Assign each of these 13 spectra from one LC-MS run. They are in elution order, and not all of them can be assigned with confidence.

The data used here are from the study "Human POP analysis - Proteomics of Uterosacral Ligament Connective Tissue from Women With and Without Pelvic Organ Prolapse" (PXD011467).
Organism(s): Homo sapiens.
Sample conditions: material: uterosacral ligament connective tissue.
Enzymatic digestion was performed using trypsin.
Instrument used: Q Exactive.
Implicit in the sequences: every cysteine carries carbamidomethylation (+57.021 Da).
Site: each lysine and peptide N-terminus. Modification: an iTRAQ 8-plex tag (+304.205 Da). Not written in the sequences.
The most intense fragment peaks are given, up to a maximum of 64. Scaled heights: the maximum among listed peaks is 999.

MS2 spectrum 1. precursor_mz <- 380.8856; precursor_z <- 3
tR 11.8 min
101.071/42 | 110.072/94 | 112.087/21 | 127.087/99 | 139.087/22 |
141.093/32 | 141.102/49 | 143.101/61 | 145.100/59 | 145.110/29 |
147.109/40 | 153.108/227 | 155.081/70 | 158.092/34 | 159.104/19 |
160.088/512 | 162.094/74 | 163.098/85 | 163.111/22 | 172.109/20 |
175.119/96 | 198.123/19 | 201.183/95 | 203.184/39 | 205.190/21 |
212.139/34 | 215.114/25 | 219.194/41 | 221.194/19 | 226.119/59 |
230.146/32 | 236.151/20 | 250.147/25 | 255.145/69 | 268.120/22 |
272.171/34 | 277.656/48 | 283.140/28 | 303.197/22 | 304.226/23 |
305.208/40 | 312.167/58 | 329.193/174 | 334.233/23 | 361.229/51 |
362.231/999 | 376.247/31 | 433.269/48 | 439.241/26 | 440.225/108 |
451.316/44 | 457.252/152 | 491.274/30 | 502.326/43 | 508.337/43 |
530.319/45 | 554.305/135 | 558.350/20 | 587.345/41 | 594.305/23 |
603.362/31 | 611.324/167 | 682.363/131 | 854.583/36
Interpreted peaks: 175.119 -> y1 +R, 272.171 -> y2 +P, 329.193 -> y3 +G, 457.252 -> y4 +Q, 554.305 -> y5 +P, 277.656 -> y5^2+, 611.324 -> y6 +G, 682.363 -> y7 +A, 362.231 -> b1 +G, 530.319 -> b3 +PA, 587.345 -> b4 +G, 158.092 -> y1-NH3, 255.145 -> y2-NH3, 312.167 -> y3-NH3, 439.241 -> y4-H2O, 440.225 -> y4-NH3, 594.305 -> y6-NH3, 502.326 -> a3, 127.087 -> internal GP-CO, 155.081 -> internal GP, 198.123 -> internal PQ-CO, 226.119 -> internal PQ, 283.140 -> internal GPQ, 101.071 -> Q immonium, 112.087 -> R-NH3 immonium
Leading candidate: GPAGPQGPR
Posterior probability: 0.95
Other contenders: n/a
Monoisotopic mass: 1139.6354 Da
Precursor error: -0.4 ppm
Explained intensity: 56%
Protein match: Collagen alpha-1(I) chain (COL1A1, P02452)
Precursor neutral mass: 1139.635 Da

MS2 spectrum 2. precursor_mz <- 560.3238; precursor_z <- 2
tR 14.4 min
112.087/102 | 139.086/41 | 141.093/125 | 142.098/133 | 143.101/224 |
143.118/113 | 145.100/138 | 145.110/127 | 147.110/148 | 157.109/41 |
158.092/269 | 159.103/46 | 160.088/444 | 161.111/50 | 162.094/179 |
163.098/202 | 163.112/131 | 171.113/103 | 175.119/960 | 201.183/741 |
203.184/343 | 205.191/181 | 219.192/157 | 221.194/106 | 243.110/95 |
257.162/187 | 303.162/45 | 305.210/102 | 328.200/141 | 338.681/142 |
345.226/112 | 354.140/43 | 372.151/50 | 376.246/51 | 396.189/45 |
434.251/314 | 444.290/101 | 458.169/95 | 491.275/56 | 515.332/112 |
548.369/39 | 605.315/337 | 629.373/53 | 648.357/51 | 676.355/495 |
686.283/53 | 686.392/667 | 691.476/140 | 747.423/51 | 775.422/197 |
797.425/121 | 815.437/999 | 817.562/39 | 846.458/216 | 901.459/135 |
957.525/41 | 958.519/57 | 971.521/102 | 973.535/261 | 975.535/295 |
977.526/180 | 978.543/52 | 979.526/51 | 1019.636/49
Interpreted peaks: 175.119 -> y1 +R, 345.226 -> y3 +AV, 444.290 -> y4 +V, 515.332 -> y5 +A, 629.373 -> y6 +N, 686.392 -> y7 +G, 434.251 -> b1 +E, 491.275 -> b2 +G, 605.315 -> b3 +N, 676.355 -> b4 +A, 775.422 -> b5 +V, 846.458 -> b6 +A, 157.109 -> y1-H2O, 158.092 -> y1-NH3, 257.162 -> y2-NH3, 328.200 -> y3-NH3, 648.357 -> a4, 747.423 -> a5, 243.110 -> internal GNA, 112.087 -> R-NH3 immonium, 305.210 -> tag ion
Leading candidate: EGNAVAVR
Posterior probability: 0.99
Other contenders: n/a
Monoisotopic mass: 1118.6351 Da
Precursor error: -1.8 ppm
Explained intensity: 41%
Protein match: Scaffold protein ILK (ILK, Q13418)
Precursor neutral mass: 1118.633 Da

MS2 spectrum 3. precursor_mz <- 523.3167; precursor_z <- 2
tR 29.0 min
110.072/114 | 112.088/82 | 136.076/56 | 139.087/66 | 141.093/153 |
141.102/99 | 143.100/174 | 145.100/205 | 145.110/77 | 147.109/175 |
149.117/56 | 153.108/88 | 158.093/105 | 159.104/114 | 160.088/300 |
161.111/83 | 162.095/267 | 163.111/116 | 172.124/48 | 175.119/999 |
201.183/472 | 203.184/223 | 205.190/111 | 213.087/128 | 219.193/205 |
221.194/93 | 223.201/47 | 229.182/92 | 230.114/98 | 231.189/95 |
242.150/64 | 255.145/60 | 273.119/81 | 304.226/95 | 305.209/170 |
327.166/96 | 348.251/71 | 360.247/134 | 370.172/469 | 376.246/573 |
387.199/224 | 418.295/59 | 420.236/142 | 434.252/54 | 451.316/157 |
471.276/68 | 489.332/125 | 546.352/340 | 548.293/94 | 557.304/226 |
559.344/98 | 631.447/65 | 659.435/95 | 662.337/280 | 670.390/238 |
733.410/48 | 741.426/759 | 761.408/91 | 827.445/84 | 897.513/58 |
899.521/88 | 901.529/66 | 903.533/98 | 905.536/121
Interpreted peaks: 175.119 -> y1 +R, 387.199 -> y3 +DP, 557.304 -> y5 +GL, 670.390 -> y6 +L, 376.246 -> b1 +A, 489.332 -> b2 +L, 546.352 -> b3 +G, 659.435 -> b4 +L, 158.093 -> y1-NH3, 255.145 -> y2-NH3, 370.172 -> y3-NH3, 348.251 -> a1, 631.447 -> a4, 112.088 -> R-NH3 immonium
Leading candidate: ALGLDPR
Posterior probability: 0.75
Other contenders: ALGLPDR (0.15)
Precursor neutral mass: 1044.619 Da

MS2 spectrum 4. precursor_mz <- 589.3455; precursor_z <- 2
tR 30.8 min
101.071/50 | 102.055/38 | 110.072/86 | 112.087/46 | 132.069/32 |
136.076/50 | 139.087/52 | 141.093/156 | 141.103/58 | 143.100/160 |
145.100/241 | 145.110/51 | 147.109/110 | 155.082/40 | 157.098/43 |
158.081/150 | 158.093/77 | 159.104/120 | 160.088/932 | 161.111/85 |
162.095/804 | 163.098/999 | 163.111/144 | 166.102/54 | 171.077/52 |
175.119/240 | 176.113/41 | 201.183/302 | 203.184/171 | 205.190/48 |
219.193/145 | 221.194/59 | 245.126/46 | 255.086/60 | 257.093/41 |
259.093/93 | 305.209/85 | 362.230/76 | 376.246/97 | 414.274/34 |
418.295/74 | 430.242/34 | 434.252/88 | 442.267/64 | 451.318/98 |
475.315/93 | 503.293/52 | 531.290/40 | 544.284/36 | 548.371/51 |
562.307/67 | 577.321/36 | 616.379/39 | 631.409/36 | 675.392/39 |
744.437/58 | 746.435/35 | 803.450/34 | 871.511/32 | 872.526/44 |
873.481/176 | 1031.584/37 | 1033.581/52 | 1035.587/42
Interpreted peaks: 175.119 -> y1 +R, 503.293 -> y5, 616.379 -> y6 +I, 744.437 -> y7 +Q, 434.252 -> b1 +E, 562.307 -> b2 +Q, 675.392 -> b3 +I, 746.435 -> b4 +A, 803.450 -> b5 +G, 158.093 -> y1-NH3, 245.126 -> y2-NH3, 101.071 -> Q immonium, 102.055 -> E immonium, 112.087 -> R-NH3 immonium
Leading candidate: EQIAGLSR
Posterior probability: 0.90
Other contenders: n/a
Monoisotopic mass: 1176.6769 Da
Precursor error: -0.4 ppm
Explained intensity: 12%
Protein match: Dystroglycan 1 (DAG1, Q14118)
Precursor neutral mass: 1176.676 Da

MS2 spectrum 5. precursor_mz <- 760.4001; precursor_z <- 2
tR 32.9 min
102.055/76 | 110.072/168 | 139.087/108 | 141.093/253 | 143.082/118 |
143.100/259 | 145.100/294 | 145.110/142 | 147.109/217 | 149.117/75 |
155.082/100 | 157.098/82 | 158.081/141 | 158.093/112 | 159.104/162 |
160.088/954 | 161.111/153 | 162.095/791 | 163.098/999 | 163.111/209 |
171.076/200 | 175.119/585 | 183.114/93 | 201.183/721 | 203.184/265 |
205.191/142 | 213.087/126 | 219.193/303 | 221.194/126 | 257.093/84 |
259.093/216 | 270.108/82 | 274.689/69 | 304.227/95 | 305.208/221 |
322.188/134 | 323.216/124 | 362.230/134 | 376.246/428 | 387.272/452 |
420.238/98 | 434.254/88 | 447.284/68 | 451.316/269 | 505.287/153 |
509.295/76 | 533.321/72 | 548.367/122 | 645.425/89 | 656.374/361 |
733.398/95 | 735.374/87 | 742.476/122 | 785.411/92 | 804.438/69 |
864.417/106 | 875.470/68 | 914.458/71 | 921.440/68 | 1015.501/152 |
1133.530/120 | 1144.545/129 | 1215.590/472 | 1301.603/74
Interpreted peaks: 175.119 -> y1 +R, 387.272 -> y3 +VL, 656.374 -> y6 +GPD, 785.411 -> y7 +E, 914.458 -> y8 +E, 1015.501 -> y9 +T, 1144.545 -> y10 +E, 376.246 -> b1 +A, 505.287 -> b2 +E, 735.374 -> b4 +TE, 864.417 -> b5 +E, 921.440 -> b6 +G, 1133.530 -> b8 +PD, 158.093 -> y1-NH3, 270.108 -> internal GPD, 102.055 -> E immonium
Leading candidate: AETEEGPDVLR
Posterior probability: 0.99
Other contenders: n/a
Monoisotopic mass: 1518.7833 Da
Precursor error: +1.6 ppm
Explained intensity: 23%
Protein match: Protein transport protein Sec23A (SEC23A, Q15436)
Precursor neutral mass: 1518.786 Da

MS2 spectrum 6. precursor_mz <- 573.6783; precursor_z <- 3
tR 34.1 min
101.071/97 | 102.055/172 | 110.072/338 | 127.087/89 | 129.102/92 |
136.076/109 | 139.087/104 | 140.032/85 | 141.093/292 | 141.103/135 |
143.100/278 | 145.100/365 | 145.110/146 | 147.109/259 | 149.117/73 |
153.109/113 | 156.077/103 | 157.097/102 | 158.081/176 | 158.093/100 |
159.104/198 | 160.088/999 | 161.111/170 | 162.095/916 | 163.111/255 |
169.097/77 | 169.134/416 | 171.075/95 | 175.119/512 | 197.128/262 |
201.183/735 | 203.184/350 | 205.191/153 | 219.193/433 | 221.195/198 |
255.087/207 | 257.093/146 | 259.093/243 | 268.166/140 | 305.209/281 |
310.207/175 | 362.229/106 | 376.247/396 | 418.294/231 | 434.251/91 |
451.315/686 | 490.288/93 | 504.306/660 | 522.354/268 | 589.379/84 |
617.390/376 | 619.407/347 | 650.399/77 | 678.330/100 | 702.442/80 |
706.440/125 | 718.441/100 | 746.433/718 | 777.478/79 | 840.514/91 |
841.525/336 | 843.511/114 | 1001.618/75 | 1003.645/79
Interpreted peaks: 451.315 -> y1 +K, 522.354 -> y2 +A, 619.407 -> y3 +P, 310.207 -> y3^2+, 706.440 -> y4 +S, 777.478 -> y5 +A, 376.247 -> b1 +A, 504.306 -> b2 +Q, 617.390 -> b3 +L, 746.433 -> b4 +E, 718.441 -> a4, 268.166 -> internal PVA, 101.071 -> Q immonium, 102.055 -> E immonium, 305.209 -> tag ion
Leading candidate: AQLEPVASPAK
Posterior probability: 0.99
Other contenders: n/a
Monoisotopic mass: 1718.0188 Da
Precursor error: -3.3 ppm
Explained intensity: 30%
Protein match: Plectin (PLEC, Q15149)
Precursor neutral mass: 1718.013 Da

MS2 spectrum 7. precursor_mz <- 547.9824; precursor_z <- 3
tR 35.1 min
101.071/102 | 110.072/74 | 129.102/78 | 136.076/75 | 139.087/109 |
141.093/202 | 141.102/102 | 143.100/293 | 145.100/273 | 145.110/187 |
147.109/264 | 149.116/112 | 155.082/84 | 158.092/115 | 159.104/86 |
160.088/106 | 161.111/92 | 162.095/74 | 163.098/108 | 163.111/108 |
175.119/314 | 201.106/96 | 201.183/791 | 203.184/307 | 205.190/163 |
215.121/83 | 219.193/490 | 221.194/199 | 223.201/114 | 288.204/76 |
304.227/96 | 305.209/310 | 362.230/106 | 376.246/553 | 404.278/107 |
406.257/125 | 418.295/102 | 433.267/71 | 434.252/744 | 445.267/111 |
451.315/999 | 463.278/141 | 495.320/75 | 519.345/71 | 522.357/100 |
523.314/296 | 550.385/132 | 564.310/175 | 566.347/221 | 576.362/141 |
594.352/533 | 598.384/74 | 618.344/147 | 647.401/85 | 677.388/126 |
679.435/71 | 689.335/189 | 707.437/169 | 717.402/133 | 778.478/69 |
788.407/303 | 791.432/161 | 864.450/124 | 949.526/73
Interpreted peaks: 451.315 -> y1 +K, 550.385 -> y2 +V, 778.478 -> y4 +PM, 376.246 -> b1 +A, 463.278 -> b2 +S, 576.362 -> b3 +L, 647.401 -> b4 +A, 864.450 -> b6 +CG, 445.267 -> b2-H2O, 305.209 -> tag ion
Leading candidate: ASLACGPMVK
Posterior probability: 0.99
Other contenders: n/a
Monoisotopic mass: 1640.9203 Da
Precursor error: +3.1 ppm
Explained intensity: 22%
Protein match: Cytoplasmic dynein 1 heavy chain 1 (DYNC1H1, Q14204)
Precursor neutral mass: 1640.925 Da

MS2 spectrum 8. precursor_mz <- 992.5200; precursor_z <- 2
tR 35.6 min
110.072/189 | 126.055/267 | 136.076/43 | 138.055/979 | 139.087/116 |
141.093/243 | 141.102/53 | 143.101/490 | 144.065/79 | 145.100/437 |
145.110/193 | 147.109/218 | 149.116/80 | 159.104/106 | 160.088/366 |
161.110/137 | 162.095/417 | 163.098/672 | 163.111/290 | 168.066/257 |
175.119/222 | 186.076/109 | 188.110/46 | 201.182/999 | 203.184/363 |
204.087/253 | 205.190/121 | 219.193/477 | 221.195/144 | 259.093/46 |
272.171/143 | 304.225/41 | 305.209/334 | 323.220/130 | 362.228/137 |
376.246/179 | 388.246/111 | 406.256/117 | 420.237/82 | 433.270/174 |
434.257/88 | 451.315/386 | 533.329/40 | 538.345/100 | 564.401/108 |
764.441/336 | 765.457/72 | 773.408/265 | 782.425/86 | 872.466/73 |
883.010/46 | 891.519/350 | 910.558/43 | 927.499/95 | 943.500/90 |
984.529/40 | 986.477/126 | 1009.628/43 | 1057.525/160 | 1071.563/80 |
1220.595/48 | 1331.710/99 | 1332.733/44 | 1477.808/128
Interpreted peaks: 451.315 -> y1 +K, 538.345 -> y2 +S, 764.441 -> y4 +PE, 927.499 -> y5 +Y, 406.256 -> b1 +T, 986.477 -> b6, 1057.525 -> b7 +A, 1220.595 -> b8 +Y, 136.076 -> Y immonium, 305.209 -> tag ion
Leading candidate: TFTCTAAYPESK
Posterior probability: 0.90
Other contenders: n/a
Monoisotopic mass: 1983.0233 Da
Precursor error: +1.1 ppm
Explained intensity: 14%
Protein match: Immunoglobulin heavy constant alpha 1 (IGHA1, P01876)
Precursor neutral mass: 1983.025 Da

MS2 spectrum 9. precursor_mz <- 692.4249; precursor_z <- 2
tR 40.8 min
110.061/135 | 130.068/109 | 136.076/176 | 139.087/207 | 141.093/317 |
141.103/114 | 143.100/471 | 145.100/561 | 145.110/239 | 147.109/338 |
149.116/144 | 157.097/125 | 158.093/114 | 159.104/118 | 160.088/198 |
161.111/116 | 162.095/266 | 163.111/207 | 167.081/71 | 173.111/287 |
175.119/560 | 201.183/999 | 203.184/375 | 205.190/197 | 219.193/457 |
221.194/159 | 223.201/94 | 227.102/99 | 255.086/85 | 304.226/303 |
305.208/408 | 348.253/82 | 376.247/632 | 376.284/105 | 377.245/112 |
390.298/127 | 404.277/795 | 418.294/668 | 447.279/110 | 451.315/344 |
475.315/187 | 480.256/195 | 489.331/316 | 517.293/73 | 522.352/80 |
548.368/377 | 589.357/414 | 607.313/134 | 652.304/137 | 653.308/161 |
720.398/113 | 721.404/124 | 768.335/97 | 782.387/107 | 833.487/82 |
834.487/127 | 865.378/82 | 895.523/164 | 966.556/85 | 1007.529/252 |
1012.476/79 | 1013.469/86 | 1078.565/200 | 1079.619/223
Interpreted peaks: 451.315 -> y1 +K, 522.352 -> y2 +A, 966.556 -> y6, 418.294 -> b1 +L, 489.331 -> b2 +A, 390.298 -> a1, 305.208 -> tag ion
Leading candidate: LAPEFAK
Posterior probability: 0.90
Other contenders: n/a
Monoisotopic mass: 1382.8383 Da
Precursor error: -2.2 ppm
Explained intensity: 14%
Protein match: Peroxiredoxin-6 (PRDX6, P30041)
Precursor neutral mass: 1382.835 Da

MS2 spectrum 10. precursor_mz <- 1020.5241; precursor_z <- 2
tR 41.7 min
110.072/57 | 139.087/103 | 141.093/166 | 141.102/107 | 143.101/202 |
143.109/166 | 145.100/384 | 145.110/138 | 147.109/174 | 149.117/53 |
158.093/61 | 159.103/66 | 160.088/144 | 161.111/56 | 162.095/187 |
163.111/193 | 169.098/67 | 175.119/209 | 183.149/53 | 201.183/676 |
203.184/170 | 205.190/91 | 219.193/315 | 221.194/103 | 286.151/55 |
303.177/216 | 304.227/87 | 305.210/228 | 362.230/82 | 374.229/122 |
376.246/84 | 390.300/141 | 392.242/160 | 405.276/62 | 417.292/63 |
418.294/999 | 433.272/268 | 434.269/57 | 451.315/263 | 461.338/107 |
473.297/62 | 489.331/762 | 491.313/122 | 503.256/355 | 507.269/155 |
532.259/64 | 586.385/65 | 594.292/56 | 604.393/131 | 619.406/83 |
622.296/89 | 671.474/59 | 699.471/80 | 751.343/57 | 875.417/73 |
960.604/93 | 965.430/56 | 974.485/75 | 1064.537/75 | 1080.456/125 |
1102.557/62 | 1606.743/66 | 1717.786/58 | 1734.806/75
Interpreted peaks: 451.315 -> y1 +K, 960.604 -> y6, 392.242 -> b1 +S, 507.269 -> b2 +D, 622.296 -> b3 +D, 751.343 -> b4 +E, 965.430 -> b6 +VD, 1080.456 -> b7 +D, 305.210 -> tag ion
Leading candidate: SDDEVDDPAVELK
Posterior probability: 0.90
Other contenders: n/a
Monoisotopic mass: 2039.0520 Da
Precursor error: -9.0 ppm
Explained intensity: 12%
Protein match: Collagen alpha-3(VI) chain (COL6A3, P12111)
Precursor neutral mass: 2039.034 Da

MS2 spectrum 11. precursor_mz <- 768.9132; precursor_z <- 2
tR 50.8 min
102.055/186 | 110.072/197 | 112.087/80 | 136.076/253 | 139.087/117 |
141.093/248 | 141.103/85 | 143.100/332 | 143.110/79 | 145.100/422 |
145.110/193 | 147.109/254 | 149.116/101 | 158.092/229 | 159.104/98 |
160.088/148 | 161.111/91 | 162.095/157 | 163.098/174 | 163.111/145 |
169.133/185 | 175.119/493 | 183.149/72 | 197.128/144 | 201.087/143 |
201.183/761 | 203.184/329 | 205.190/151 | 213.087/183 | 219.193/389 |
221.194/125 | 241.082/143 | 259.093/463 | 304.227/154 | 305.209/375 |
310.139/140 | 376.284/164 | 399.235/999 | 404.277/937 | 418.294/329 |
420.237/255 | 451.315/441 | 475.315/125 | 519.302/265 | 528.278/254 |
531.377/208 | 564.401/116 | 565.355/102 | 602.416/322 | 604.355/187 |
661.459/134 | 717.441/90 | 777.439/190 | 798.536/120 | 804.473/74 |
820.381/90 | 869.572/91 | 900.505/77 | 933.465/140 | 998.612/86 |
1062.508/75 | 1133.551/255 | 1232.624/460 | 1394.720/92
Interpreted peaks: 175.119 -> y1 +R, 158.092 -> y1-NH3, 102.055 -> E immonium, 112.087 -> R-NH3 immonium
Leading candidate: TEAWVLETAGR
Posterior probability: 0.60
Other contenders: n/a
Precursor neutral mass: 1535.812 Da

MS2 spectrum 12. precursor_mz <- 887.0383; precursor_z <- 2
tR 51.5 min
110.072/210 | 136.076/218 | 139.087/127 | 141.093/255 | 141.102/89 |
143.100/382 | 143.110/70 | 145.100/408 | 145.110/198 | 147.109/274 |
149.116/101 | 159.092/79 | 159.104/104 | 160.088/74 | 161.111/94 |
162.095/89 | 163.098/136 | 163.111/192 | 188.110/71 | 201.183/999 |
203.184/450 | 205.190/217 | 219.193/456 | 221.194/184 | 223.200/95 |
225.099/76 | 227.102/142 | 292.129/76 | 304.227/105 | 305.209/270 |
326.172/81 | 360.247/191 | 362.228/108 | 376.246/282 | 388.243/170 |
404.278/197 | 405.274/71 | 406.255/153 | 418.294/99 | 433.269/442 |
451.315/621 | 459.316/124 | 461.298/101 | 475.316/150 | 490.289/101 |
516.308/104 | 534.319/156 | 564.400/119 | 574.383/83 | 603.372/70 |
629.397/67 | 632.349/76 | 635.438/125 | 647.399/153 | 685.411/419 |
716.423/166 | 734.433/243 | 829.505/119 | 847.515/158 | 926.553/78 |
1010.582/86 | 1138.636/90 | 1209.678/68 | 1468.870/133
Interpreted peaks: 451.315 -> y1 +K, 564.400 -> y2 +L, 635.438 -> y3 +A, 926.553 -> y5 +YQ, 433.269 -> b1 +Q, 534.319 -> b2 +T, 647.399 -> b3 +L, 734.433 -> b4 +S, 847.515 -> b5 +I, 1010.582 -> b6 +Y, 1138.636 -> b7 +Q, 1209.678 -> b8 +A, 516.308 -> b2-H2O, 629.397 -> b3-H2O, 716.423 -> b4-H2O, 829.505 -> b5-H2O, 405.274 -> a1, 136.076 -> Y immonium, 305.209 -> tag ion
Leading candidate: QTLSIYQALK
Posterior probability: 0.99
Other contenders: n/a
Monoisotopic mass: 1772.0657 Da
Precursor error: -2.1 ppm
Explained intensity: 29%
Protein match: Plectin (PLEC, Q15149)
Precursor neutral mass: 1772.062 Da

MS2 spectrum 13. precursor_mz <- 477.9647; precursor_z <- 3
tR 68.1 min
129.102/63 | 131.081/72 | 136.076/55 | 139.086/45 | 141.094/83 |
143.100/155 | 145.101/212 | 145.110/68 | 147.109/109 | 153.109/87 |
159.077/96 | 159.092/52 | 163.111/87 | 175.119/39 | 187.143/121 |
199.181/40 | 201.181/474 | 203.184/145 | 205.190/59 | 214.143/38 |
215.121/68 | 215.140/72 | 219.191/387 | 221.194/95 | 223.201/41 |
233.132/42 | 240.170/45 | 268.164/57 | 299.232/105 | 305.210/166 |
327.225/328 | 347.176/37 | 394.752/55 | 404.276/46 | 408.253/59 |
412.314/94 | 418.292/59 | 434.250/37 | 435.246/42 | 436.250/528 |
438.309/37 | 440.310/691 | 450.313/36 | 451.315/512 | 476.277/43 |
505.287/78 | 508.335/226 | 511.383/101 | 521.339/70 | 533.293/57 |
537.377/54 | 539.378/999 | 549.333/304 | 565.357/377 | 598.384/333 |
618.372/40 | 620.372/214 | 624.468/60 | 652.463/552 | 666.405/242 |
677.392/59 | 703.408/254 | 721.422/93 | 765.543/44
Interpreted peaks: 451.315 -> y1 +K, 598.384 -> y2 +F, 436.250 -> b1 +M, 549.333 -> b2 +L, 620.372 -> b3 +A, 721.422 -> b4 +T, 703.408 -> b4-H2O, 408.253 -> a1, 521.339 -> a2, 305.210 -> tag ion
Leading candidate: MLATLFK
Posterior probability: 0.99
Other contenders: n/a
Monoisotopic mass: 1430.8781 Da
Precursor error: -4.0 ppm
Explained intensity: 25%
Protein match: COP9 signalosome complex subunit 4 (COPS4, Q9BT78)
Precursor neutral mass: 1430.872 Da